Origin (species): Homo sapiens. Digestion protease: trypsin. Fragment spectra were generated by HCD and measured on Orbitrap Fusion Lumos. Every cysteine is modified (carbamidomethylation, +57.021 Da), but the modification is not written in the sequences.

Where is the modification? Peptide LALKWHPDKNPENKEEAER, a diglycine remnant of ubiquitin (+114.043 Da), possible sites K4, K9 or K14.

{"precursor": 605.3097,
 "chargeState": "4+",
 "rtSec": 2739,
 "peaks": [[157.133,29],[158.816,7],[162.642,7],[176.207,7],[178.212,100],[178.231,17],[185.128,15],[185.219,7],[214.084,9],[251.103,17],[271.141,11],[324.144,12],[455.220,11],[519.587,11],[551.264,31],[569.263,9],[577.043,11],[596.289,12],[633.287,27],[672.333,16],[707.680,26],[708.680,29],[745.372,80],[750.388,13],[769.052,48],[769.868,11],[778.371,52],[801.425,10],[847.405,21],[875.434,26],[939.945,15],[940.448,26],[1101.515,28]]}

LALK[GG]WHPDKNPENKEEAER, with K4 as the site. Agreement with y11(2+) at 672.333, y13(2+) at 778.371 and y15(2+) at 939.945 is found for K4 but not for K9. y9(2+) at 551.264, y13(2+) at 778.371 and y9 at 1101.515 can be explained by K4 but not by K14.

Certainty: 99%
Assigned peaks: y5 = 633.287; y7 +NK = 875.434; y9 +PE = 1101.515; y9(2+) = 551.264; y11(2+) +KN = 672.333; y13(2+) +PD = 778.371; y15(2+) +WH = 939.945; y16(3+) +K[GG] = 707.680; y17(3+) +L = 745.372; y18(3+) +A = 769.052; y18(4+) = 577.043; b2 +LA = 185.128; y13-NH3(2+) = 769.868; a2 = 157.133; internal WH = 324.144; y15(2+) 13C = 940.448